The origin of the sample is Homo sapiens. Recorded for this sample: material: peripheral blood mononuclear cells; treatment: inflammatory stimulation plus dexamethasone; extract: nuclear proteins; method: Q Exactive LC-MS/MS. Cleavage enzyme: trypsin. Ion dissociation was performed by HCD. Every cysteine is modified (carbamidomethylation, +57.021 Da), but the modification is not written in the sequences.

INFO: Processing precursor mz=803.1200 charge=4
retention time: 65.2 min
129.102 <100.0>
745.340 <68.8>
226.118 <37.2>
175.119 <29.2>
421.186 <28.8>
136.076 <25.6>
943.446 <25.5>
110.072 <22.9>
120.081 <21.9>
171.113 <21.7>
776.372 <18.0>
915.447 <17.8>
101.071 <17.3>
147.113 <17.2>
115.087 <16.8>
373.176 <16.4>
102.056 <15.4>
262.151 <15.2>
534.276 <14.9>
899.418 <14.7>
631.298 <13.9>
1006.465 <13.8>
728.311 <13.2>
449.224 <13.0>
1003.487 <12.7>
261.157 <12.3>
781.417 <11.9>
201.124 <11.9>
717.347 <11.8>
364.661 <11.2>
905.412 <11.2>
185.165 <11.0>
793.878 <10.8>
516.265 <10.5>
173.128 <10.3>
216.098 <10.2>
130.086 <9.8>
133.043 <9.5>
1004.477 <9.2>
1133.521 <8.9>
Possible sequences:
- SRLCNNPTPQFGGKDCVGDVTENQICNK as its M+1 isotope (0.90)
Modified residues: only the fixed ones
Molecular formula: C130H210N42O47S3
Matched intensity: 62%
From protein: Thrombospondin-1 (THBS1, P07996)
Location: 516-543
Observed mass: 3208.451 Da (M+1 peak)
Order taken from the database: S1-N5, P7-T8, P9-V20, N23-Q24
Fragment annotation: 101.071 is Imm-Q | 102.056 is Imm-E | 120.081 is Imm-F | 129.102 is y1-H2O | 130.086 is y1-NH3 | 133.043 is Imm-C(cam) | 147.113 is y1 | 261.157 is y2 | 364.661 is b6-NH3 2+ | 373.176 is b6 2+ | 421.186 is y3 | 534.276 is y4 | 631.298 is b5 | 717.347 is a6 | 728.311 is b6-NH3 | 745.340 is b6 | 776.372 is y6 | 905.412 is y7 | 915.447 is a8 | 943.446 is b8 | 1006.465 is y8 | 1133.521 is y20 2+